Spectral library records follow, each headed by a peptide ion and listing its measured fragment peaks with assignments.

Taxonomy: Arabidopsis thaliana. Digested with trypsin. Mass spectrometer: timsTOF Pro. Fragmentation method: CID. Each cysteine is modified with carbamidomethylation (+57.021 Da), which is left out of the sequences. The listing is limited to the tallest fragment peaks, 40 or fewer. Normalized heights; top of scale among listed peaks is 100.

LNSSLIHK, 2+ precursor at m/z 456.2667
266.166 24 y2-H2O
268.135 20
270.150 35
272.094 20
284.163 29
284.177 47 y2
321.159 18
339.171 32
385.176 17 b4-NH3
402.203 18 b4
422.241 18
438.767 24
439.233 23
451.274 26 int SLIH
453.239 22
470.276 19
494.324 22
510.349 39 y4
538.309 37
598.390 18
619.330 23
628.302 17
639.347 21
652.354 39
667.408 19
668.367 18
684.411 100 y6
684.433 21
699.396 24
763.412 32
781.413 25 y7-NH3
781.439 38
781.473 18
782.431 34
787.427 45
798.446 78 y7
798.471 26
799.474 36
805.441 81
809.433 29
Assignment confidence: high

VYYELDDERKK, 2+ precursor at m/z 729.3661
235.144 4 a2
243.146 3
293.120 3
457.179 3
473.244 3
551.794 2
560.365 11 y4
561.353 3
580.299 2
589.800 3 y9-NH3++
590.309 2
595.835 2
640.347 2
652.718 2
656.316 2 b10++
665.330 3
671.327 3 y10-NH3++
675.391 7 y5
676.814 3
677.395 3
677.873 2
679.870 5
684.292 2
695.342 3
720.402 2
721.375 4
790.418 7 y6
790.441 4
903.498 3 y7
904.500 6
904.525 2
921.445 4
1032.534 2 y8
1032.578 2
1033.538 4
1195.620 16 y9
1205.570 2
1358.659 12 y10
1457.746 100
1458.822 11
Assignment confidence: very high

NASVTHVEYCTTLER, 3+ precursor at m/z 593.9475
247.114 3
389.151 4
467.229 4 int THVE
471.726 4 y7++
478.259 3
518.296 13 y4
518.308 9
524.304 6
566.306 3
570.512 3
580.301 4
587.308 3
619.354 21 y5
637.306 21
638.292 3
700.325 6
737.360 4
762.351 8 y6-NH3
776.932 4
779.381 11 y6
779.409 3
789.386 3 y13-NH3++
825.900 4
921.457 3
942.437 7 y7
942.488 4
1058.508 3
1071.477 6 y8
1158.631 7
1170.562 8 y9
1307.626 19 y10
1408.682 22 y11
1486.740 15
1507.742 12 y12
1594.774 100 y13
1665.826 21 y14
1675.790 15
1745.807 24
1745.830 16
1759.849 31
Assignment confidence: very high